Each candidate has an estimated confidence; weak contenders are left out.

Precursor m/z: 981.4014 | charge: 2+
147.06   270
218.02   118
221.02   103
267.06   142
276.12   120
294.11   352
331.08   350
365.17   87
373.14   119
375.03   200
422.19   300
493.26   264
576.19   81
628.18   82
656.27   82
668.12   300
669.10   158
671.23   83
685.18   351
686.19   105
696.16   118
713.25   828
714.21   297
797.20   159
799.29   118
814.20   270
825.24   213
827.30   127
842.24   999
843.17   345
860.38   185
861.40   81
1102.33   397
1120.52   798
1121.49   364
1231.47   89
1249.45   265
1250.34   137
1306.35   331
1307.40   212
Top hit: C(pyrocam)AC(cam)SNHEPYFGYAGAFK (0.70); something else (0.30)
Precursor neutral mass: 1960.788 Da
Peak assignments:
m/z 842.24: b7
m/z 713.25: y7 or b6
m/z 1120.52: y10
m/z 1102.33: b9
m/z 1121.49: y10 M+1
m/z 294.11: y2
m/z 685.18: a6
m/z 843.17: b7 M+1
m/z 1306.35: b11
m/z 422.19: y4
m/z 147.06: y1
m/z 814.20: a7
m/z 1249.45: y11 or b10
m/z 493.26: y5
m/z 825.24: b7-NH3
m/z 1307.40: b11 M+1
m/z 375.03: b3
m/z 860.38: y8
m/z 276.12: y2-H2O
m/z 696.16: b6-NH3
m/z 799.29: b14²⁺
m/z 1231.47: b10-H2O or y11-H2O
m/z 365.17: y3
m/z 656.27: y6
m/z 576.19: b5
m/z 861.40: y8 M+1

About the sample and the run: Protease: trypsin. Ion dissociation was performed by HCD. Expect fragment mass errors of up to 0.5 m/z.